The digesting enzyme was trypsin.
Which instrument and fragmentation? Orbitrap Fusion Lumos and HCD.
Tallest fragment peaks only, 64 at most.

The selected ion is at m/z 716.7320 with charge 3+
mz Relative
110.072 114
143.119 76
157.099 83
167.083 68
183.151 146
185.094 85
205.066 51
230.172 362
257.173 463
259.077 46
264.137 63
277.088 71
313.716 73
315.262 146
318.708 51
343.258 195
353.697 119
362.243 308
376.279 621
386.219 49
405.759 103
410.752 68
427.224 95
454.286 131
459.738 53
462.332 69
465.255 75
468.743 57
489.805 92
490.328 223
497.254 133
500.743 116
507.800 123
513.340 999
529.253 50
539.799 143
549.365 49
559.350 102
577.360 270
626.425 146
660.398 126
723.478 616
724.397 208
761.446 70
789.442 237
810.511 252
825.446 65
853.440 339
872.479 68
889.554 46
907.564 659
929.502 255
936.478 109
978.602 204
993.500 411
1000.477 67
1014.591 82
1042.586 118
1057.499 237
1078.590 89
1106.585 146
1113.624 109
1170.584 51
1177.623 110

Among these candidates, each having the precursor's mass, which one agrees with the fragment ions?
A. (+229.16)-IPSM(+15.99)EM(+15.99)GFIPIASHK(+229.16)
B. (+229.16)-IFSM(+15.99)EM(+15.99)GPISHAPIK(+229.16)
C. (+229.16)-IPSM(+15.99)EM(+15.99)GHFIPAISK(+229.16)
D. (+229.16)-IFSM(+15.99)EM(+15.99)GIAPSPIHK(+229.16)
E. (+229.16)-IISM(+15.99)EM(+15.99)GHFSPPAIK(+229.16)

(D)

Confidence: very strong, 99%
Assignments: {"376.279": "y_1", "513.340": "y_2", "257.173": "y_2++", "626.425": "y_3", "313.716": "y_3++", "723.478": "y_4", "362.243": "y_4++", "810.511": "y_5", "405.759": "y_5++", "907.564": "y_6", "454.286": "y_6++", "978.602": "y_7", "489.805": "y_7++", "343.258": "b_1", "490.328": "b_2", "577.360": "b_3", "724.397": "b_4", "853.440": "b_5", "1000.477": "b_6", "1057.499": "b_7", "1170.584": "b_8", "889.554": "y_6-H2O", "559.350": "b_3-H2O", "660.398": "b_4-CH4SO", "789.442": "b_5-CH4SO", "936.478": "b_6-CH4SO", "993.500": "b_7-CH4SO", "1106.585": "b_8-CH4SO", "1177.623": "b_9-CH4SO", "315.262": "a_1", "462.332": "a_2", "549.365": "a_3", "825.446": "a_5", "157.099": "int(PS-CO)", "167.083": "int(PS-H2O)", "185.094": "int(PS)", "205.066": "int(M(+15.99)G)", "259.077": "int(M(+15.99)E-H2O)", "277.088": "int(M(+15.99)E)", "110.072": "imm(H)", "230.172": "cleaved tag"}